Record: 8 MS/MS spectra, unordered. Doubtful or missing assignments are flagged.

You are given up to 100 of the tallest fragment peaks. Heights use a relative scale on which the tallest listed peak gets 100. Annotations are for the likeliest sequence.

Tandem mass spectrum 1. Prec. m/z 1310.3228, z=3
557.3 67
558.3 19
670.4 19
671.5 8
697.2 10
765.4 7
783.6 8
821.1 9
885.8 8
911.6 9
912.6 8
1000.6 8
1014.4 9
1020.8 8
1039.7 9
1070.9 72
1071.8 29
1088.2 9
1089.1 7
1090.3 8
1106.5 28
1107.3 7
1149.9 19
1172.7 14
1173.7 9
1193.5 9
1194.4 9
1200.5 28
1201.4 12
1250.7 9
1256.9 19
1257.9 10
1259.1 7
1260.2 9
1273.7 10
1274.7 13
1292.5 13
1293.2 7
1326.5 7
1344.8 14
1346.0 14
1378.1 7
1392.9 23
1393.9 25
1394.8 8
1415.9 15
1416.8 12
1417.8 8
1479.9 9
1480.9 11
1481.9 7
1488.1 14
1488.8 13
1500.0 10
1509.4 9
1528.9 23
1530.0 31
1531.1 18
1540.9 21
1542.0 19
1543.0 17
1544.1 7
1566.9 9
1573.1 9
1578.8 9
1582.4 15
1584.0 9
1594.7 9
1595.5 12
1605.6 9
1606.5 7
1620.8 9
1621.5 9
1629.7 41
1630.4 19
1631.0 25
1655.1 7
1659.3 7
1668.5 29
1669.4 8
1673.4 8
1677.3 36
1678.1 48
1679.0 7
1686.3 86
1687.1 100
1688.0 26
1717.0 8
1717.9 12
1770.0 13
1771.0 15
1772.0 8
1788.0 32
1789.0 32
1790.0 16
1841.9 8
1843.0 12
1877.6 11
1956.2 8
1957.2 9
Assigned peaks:
  557.3 y5
  670.4 y6 +L
  783.6 y7 +L
  911.6 y8 +Q
  1039.7 y9 +Q
  1392.9 y12 +PQQ
  697.2 y12^2+
  1479.9 y13 +S
  1566.9 y14 +S
  1070.9 y21^2+
  1106.5 y22^2+ +A
  1149.9 y23^2+ +S
  1200.5 y24^2+ +T
  1256.9 y25^2+ +L
  1292.5 y26^2+ +A
  1500.0 y31^2+
  1274.7 b13
  1530.0 b16 +AAL
  1631.0 b17 +T
  1717.9 b18 +S
  1509.4 b32^2+
  1629.7 b34^2+ +QL
  1686.3 b35^2+ +L
  1841.9 b38^2+ +PDV
  1877.6 b39^2+ +A
  1172.7 b26-H2O^2+
  1677.3 b35-H2O^2+
  558.3 y5 M+1
  671.5 y6 M+1
  1531.1 b16 M+1
ID: HFQ(+0.98)ATGSSLATATAALTSAPAGSSSSSSPQQQQLLPDVAR selected as M+1 (toss-up, 40%) or HFQATGSSLATATAALTSAPAGSSSSSSPQQ(+0.98)QQLLPDVAR selected as M+1 (long shot, 20%) or HFQATGSSLATATAALTSAPAGSSSSSSPQ(+0.98)QQQLLPDVAR selected as M+1 (long shot, 15%) or HFQATGSSLATATAALTSAPAGSSSSSSPQQQQLLPDVAR selected as M+2 (long shot, 10%)
Either deamidation, or the instrument picked a heavier isotope.

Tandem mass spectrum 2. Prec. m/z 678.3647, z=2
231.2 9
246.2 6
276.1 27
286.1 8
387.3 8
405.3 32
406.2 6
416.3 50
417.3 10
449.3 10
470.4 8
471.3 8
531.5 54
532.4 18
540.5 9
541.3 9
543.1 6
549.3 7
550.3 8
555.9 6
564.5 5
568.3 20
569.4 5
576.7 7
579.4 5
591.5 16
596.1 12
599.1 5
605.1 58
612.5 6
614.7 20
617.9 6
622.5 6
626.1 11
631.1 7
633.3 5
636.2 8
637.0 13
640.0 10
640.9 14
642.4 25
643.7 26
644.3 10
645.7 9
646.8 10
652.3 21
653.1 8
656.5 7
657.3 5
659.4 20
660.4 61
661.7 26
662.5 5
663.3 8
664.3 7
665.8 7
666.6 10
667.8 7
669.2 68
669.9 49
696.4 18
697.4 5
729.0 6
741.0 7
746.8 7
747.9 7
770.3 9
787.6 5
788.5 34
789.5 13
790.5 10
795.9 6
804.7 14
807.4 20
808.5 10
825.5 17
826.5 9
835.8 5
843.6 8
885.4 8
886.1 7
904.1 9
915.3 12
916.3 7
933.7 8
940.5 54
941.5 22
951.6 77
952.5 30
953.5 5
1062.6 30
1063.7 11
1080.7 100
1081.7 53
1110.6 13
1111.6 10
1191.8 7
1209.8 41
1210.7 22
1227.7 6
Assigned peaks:
  246.2 y2 +VK
  416.3 y4 +GL
  531.5 y5 +N(+0.98)
  660.4 y6 +E
  788.5 y7 +K
  951.6 y8 +Y
  1080.7 y9 +E
  605.1 y10^2+ +K
  276.1 b2 +FK
  405.3 b3 +E
  568.3 b4 +Y
  696.4 b5 +K
  825.5 b6 +E
  940.5 b7 +N(+0.98)
  1110.6 b9 +GL
  1209.8 b10 +V
  642.4 y6-H2O
  1062.6 y9-H2O
  387.3 b3-H2O
  550.3 b4-H2O
  807.4 b6-H2O
  669.2 precursor-H2O^2+
  406.2 b3 M+1
  417.3 y4 M+1
  532.4 y5 M+1
  569.4 b4 M+1
  697.4 b5 M+1
  789.5 y7 M+1
  826.5 b6 M+1
  941.5 b7 M+1
  952.5 y8 M+1
  1063.7 y9-H2O M+1
  1081.7 y9 M+1
  1111.6 b9 M+1
  1210.7 b10 M+1
ID: FKEYKEN(+0.98)GLVK (near certain, 99%)

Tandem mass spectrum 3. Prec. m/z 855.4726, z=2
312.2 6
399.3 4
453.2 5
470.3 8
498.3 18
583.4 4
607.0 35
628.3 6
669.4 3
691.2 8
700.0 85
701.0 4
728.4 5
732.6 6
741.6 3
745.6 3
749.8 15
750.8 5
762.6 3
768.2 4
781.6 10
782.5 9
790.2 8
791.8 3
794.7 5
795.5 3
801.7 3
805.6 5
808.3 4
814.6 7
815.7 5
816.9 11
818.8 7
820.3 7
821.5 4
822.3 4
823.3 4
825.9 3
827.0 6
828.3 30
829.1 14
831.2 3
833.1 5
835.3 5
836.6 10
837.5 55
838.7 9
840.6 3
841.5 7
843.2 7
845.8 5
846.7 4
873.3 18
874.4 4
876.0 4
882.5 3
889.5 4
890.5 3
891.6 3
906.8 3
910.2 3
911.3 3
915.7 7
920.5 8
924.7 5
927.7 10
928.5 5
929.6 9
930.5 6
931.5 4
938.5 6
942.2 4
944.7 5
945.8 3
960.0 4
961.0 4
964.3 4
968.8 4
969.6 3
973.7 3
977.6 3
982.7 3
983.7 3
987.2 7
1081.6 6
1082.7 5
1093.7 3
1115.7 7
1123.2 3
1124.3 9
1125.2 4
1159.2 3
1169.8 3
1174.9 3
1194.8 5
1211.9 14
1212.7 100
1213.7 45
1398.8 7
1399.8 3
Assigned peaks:
  929.6 y8
  1115.7 y9 +W
  1212.7 y10 +P
  607.0 y10^2+
  1398.8 y11 +W
  700.0 y11^2+
  749.8 y12^2+ +V
  498.3 b4
  781.6 b6 +PW
  1194.8 y10-H2O
  470.3 a4
  930.5 y8 M+1
  1213.7 y10 M+1
  1399.8 y11 M+1
ID: VLVWPWNNQ(+0.98)AQLLK (toss-up, 40%) or VLVWPWNNQAQ(+0.98)LLK (long shot, 35%) or VLVWPWNN(+0.98)QAQLLK (long shot, 10%) or VLVWPWN(+0.98)NQAQLLK (long shot, 5%)
Too few site-determining ions to place the modification firmly.

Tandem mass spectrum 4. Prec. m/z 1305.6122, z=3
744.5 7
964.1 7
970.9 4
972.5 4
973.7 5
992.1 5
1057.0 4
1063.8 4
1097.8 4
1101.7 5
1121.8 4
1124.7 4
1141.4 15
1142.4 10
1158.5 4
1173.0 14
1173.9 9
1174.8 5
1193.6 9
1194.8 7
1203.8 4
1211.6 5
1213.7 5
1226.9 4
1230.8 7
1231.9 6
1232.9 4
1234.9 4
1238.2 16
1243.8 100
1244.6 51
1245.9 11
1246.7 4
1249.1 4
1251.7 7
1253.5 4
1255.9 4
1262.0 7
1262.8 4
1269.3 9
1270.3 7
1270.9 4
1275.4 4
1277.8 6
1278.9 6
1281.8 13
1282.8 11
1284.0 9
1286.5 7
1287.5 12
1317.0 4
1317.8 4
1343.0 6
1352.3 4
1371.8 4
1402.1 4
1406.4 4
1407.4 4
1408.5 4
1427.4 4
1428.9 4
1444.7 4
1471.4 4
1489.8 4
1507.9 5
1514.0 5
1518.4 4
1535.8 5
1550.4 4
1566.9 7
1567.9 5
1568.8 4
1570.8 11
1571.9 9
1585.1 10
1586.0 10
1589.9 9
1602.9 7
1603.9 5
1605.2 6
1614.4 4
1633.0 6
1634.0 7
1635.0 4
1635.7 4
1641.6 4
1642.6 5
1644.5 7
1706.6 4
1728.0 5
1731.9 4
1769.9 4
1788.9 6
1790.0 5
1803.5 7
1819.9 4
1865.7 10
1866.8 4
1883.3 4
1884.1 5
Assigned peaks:
  1101.7 y9
  1173.0 y10 +A
  1243.8 y11 +A
  1602.9 y14 +DED
  1731.9 y15 +E
  1788.9 y16 +G
  1352.3 y24^2+
  1644.5 y30^2+
  1281.8 b13
  1585.1 b30^2+
  1269.3 b24-H2O^2+
  1173.9 y10 M+1
  1282.8 b13 M+1
  1603.9 y14 M+1
  1790.0 y16 M+1
ID: AIPGMRPGVLMSAPTQ(+0.98)EEEEGEDEDAAEEVLQQVEK selected as M+2 (toss-up, 45%) or AIPGMRPGVLMSAPTQEEEEGEDEDAAEEVLQQVEK selected as M+3 (toss-up, 45%)
Either deamidation, or the instrument picked a heavier isotope.

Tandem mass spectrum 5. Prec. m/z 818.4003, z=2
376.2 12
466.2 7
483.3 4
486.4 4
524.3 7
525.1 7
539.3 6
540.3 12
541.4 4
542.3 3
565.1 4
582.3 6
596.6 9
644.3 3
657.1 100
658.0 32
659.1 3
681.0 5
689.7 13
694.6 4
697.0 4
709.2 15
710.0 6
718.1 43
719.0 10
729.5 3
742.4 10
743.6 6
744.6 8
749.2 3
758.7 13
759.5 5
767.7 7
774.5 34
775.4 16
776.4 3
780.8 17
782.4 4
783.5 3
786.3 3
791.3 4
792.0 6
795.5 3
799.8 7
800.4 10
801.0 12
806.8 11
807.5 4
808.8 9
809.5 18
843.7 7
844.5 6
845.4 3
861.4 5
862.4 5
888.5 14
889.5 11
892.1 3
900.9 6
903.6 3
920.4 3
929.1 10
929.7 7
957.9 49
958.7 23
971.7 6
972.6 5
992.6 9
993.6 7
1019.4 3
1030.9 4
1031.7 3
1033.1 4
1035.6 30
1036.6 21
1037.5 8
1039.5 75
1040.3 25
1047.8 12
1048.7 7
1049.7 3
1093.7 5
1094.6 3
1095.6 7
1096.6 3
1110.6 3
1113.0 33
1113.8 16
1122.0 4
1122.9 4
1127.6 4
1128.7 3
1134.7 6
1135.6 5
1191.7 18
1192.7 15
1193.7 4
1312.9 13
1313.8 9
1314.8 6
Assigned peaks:
  540.3 y4
  774.5 y6 +PH
  888.5 y7 +N
  1035.6 y8 +F
  1134.7 y9 +V
  1191.7 y10 +G
  596.6 y10^2+
  689.7 y11^2+ +W
  718.1 y12^2+ +G
  861.4 b8
  1095.6 b10 +PH
  483.3 b5-H2O
  582.3 b6-H2O
  729.5 b7-H2O
  808.8 precursor-H2O^2+
  541.4 y4 M+1
  775.4 y6 M+1
  1036.6 y8 M+1
  1096.6 b10 M+1
  1192.7 y10 M+1
ID: SIGWGVFNPHSMFR selected as M+1 (near certain, 99%)

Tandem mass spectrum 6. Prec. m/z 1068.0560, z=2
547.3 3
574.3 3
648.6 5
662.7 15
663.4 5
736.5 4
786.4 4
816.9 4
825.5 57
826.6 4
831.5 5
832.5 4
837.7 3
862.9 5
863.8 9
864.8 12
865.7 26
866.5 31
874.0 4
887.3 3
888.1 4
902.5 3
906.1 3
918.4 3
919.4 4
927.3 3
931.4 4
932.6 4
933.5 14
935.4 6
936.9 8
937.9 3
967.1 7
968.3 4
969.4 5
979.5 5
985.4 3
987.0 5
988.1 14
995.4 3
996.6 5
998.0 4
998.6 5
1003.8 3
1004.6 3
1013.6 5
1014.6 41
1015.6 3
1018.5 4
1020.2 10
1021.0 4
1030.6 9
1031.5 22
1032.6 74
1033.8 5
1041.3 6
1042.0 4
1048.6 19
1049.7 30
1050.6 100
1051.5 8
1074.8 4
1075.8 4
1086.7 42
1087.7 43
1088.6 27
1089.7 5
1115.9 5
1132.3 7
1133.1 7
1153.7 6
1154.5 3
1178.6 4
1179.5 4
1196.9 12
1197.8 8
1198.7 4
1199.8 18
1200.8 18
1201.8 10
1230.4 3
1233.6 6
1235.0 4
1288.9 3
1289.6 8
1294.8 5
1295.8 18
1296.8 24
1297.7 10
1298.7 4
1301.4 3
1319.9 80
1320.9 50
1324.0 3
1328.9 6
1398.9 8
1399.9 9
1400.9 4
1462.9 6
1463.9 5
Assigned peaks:
  831.5 y7
  1086.7 y10 +PAS
  1199.8 y11 +L
  1398.9 y13 +AK
  736.5 b7
  935.4 b9 +AK
  1048.6 b10 +L
  1030.6 b10-H2O
  1031.5 b10-NH3
ID: YVVSGDDAKLPASPMAIMLR selected as M+1 (long shot, 25%)

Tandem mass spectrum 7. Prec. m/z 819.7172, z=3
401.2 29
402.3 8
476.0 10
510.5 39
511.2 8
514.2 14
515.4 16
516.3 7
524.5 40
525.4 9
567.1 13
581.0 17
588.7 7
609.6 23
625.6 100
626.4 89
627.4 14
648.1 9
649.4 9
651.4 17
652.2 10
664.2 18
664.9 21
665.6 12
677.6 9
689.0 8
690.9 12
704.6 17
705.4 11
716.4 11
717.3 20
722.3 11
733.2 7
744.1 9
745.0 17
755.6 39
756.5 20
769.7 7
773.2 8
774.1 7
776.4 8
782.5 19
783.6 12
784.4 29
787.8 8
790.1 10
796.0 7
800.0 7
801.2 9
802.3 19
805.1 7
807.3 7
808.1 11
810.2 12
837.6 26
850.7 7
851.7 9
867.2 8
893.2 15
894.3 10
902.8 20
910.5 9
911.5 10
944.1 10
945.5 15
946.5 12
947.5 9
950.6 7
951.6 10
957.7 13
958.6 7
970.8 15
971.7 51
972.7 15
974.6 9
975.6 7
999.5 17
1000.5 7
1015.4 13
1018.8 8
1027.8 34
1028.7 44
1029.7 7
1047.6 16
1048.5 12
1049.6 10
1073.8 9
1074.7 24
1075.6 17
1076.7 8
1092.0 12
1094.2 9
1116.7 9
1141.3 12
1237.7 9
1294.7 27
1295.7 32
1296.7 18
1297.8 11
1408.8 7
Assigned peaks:
  401.2 y3 +PER
  514.2 y4 +I
  651.4 y5 +H
  782.5 y6 +M
  945.5 y7 +Y
  1074.7 y8 +E
  1237.7 y9 +Y
  1294.7 y10 +G
  704.6 y11^2+ +I
  773.2 y12^2+ +H
  1028.7 y16^2+
  910.5 b7
  1047.6 b8 +H
  524.5 b8^2+
  581.0 b9^2+ +I
  609.6 b10^2+ +G
  690.9 b11^2+ +Y
  755.6 b12^2+ +E
  1027.8 b16^2+
  402.3 y3 M+1
  783.6 y6 M+1
  1048.5 b8 M+1
  1075.6 y8 M+1
ID: LRETYC(+57.02)SHIGYEYMHIPER selected as M+3 (near certain, 99%)

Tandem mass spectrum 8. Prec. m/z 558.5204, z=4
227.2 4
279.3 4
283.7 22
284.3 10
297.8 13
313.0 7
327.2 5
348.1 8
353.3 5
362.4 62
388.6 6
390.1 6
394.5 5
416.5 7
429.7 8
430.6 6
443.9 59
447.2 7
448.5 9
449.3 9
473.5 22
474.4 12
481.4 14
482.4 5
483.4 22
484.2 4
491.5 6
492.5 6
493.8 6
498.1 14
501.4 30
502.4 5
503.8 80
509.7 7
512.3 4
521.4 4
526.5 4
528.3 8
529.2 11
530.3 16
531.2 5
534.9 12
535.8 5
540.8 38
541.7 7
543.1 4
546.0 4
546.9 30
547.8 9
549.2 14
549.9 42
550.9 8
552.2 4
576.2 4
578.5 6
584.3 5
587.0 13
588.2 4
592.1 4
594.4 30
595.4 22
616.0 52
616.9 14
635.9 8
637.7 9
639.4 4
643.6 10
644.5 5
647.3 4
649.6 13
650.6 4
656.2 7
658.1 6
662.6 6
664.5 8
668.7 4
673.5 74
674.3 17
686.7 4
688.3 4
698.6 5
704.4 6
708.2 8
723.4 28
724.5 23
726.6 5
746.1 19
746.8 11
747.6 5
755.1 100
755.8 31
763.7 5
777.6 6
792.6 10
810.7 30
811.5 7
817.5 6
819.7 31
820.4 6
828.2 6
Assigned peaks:
  473.5 y7^2+
  616.0 y10^2+ +N(+0.98)GL
  673.5 y11^2+ +D
  755.1 y12^2+ +Y
  503.8 y12^3+
  819.7 y13^2+ +E
  546.9 y13^3+
  327.2 b3 +ARV
  481.4 b5 +PG
  594.4 b6 +I
  297.8 b6^2+
  723.4 b7 +E
  362.4 b7^2+
  443.9 b8^2+ +Y
  501.4 b9^2+ +D
  482.4 b5 M+1
ID: ARVPGIEYDN(+0.98)GLNNNYHQR (long shot, 25%) or ARVPGIEYDNGLN(+0.98)NNYHQR (long shot, 20%) or ARVPGIEYDNGLNNN(+0.98)YHQR (long shot, 20%) or ARVPGIEYDNGLNN(+0.98)NYHQR (long shot, 20%)
Too few site-determining ions to place the modification firmly.

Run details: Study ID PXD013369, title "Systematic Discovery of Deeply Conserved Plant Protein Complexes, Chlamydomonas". organism=Chlamydomonas reinhardtii. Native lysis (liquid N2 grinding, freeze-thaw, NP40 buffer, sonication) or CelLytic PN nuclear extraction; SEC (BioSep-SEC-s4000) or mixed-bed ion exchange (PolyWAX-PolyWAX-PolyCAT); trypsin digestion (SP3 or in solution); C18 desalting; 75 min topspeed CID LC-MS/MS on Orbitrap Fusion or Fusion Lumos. Sample details: run type: fraction series; strain: UTEX 2337 (cell wall-less); material: whole cells; extract: nuclear extract (CelLytic PN kit); method: size exclusion fractionation (BioSep-SEC-s4000), Orbitrap Fusion; fraction: 27. Protease for the digest: trypsin. MS2 resolution: low (0.5 m/z tolerance).